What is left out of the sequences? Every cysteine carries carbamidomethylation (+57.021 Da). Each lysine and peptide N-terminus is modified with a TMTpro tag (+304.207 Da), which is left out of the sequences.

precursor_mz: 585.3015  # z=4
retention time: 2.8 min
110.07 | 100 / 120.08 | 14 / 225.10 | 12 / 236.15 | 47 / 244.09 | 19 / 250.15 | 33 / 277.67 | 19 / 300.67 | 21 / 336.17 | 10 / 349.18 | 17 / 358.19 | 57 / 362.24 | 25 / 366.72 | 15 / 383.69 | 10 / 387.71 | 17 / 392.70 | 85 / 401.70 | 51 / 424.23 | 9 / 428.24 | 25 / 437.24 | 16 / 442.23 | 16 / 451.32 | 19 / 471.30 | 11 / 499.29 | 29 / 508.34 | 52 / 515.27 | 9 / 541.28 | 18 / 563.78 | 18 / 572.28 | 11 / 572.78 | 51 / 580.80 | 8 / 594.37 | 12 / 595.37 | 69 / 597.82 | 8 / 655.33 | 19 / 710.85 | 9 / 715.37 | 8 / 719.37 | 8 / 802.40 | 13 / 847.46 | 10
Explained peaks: y1 +K (451.32), y2 +G (508.34), y3 +S (595.37), y4(2+) +H (366.72), y5 +D (847.46), y5(2+) (424.23), y7(2+) +SF (541.28), y8(2+) +I (597.82), y9(2+) +D (655.33), y10(2+) +Q (719.37), b1 +G (362.24), b2 +H (499.29), b2(2+) (250.15), b3(2+) +T (300.67), b4 +D (715.37), b4(2+) (358.19), b5 +S (802.40), b5(2+) (401.70), b7(2+) +VQ (515.27), b8(2+) +D (572.78), y10-NH3(2+) (710.85), b4-H2O(2+) (349.18), b5-H2O(2+) (392.70), b6-H2O(2+) (442.23), b8-H2O(2+) (563.78), a2 (471.30), p-H2O(4+) (580.80), int HS (225.10), int QD (244.09), imm. H (110.07), imm. F (120.08)
Candidate: GHTDSVQDISFDHSGK
ID confidence: confident, 99%
Mods: only the fixed ones
Formula: C88[13C]14H158N24[15N]4O34
Calculated monoisotopic mass: 2337.1846 Da
Bonds covered: 14 of 15
Protein: Platelet-activating factor acetylhydrolase IB subunit beta (PAFAH1B1, P43034)
Organism: Homo sapiens
Precursor neutral mass: 2337.177 Da
Order not fixed by the main ion series: S10-F11

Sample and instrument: organism=Homo sapiens. Experimental condition: run type: fraction series; material: spinal cord tissue; extract: high-pH reversed-phase peptide fraction; fraction: 62. Peptides were generated by digestion with trypsin. Spectra from Orbitrap Astral, fragmentation method HCD.